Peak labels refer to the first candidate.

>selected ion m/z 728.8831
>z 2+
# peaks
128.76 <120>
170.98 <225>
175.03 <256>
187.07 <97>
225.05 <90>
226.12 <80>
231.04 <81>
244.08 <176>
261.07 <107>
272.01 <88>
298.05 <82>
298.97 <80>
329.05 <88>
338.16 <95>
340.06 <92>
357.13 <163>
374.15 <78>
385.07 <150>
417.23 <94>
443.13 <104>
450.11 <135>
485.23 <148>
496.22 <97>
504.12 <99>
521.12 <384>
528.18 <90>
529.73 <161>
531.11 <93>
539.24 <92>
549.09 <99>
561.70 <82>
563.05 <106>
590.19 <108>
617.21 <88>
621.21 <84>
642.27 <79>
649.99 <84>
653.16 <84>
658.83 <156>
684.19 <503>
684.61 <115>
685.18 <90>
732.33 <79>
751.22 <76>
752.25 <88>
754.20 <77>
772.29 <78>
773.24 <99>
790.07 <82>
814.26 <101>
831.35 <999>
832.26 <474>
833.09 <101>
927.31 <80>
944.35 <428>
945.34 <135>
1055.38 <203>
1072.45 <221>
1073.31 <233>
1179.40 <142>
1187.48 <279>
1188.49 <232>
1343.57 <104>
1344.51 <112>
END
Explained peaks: 175.03 -> y1 +R, 374.15 -> y3 +AQ, 521.12 -> y4 +F, 684.19 -> y5 +Y, 831.35 -> y6 +F, 944.35 -> y7 +L, 1072.45 -> y8 +Q, 1187.48 -> y9 +D, 1343.57 -> y11 +GV, 170.98 -> b2 +IG, 385.07 -> b4 +VD, 773.24 -> b7 +QLF, 504.12 -> y4-NH3, 814.26 -> y6-NH3, 927.31 -> y7-NH3, 1055.38 -> y8-NH3, 496.22 -> b5-NH3, 357.13 -> a4, 485.23 -> a5, 832.26 -> y6 iso1, 945.34 -> y7 iso1, 1188.49 -> y9 iso1
Likeliest peptide: IGVDQLFYFAQR
Estimated probability: 0.99
Elemental formula: C69H101N17O18
Error: +0.4 ppm
Explained intensity: 56%
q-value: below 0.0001

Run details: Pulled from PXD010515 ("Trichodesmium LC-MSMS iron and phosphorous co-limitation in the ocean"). The origin of the sample is Trichodesmium erythraeum IMS101. The sample: strain: IMS101. The protease used was trypsin. Spectra from Orbitrap Fusion. Fragment masses are of low resolution, good to about 0.5 m/z.